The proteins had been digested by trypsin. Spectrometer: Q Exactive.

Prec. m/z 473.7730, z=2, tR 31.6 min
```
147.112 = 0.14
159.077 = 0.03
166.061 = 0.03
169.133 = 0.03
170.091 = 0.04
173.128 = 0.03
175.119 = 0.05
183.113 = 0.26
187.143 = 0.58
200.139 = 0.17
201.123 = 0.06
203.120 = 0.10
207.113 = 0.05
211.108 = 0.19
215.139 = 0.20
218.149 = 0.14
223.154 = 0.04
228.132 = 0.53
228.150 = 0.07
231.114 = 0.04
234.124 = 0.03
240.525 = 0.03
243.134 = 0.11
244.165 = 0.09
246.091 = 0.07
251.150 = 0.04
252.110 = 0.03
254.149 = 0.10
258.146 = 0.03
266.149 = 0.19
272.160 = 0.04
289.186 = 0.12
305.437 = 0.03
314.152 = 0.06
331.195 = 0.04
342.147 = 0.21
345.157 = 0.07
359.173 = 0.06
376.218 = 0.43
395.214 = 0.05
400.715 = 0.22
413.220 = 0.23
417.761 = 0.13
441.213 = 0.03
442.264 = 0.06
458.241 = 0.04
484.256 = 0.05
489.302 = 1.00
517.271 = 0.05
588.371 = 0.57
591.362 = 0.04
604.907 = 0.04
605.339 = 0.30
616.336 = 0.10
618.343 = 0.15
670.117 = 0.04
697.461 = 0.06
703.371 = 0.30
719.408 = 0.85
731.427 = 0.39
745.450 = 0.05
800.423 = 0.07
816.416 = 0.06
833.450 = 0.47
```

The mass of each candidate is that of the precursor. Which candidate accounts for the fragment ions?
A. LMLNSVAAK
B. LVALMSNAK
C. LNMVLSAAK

(C)
Ion types: b and y; matched: 5 for A, 4 for B and 12 for C.

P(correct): 99%
Fragment ions:
y5 489.30
y7 719.41
y6 588.37
b2 228.13
y8 833.45
y4 376.22
b3-NH3 342.15
b2-NH3 211.11
a2 200.14
y1 147.11
y2 218.15
y3 289.19
internal MV-CO 203.12
internal NM 246.09
internal NMV 345.16
b8 800.42
b3 359.17
y2-NH3 201.12
internal MV 231.11
b4 458.24
y3-NH3 272.16
b4-NH3 441.21
internal SA 159.08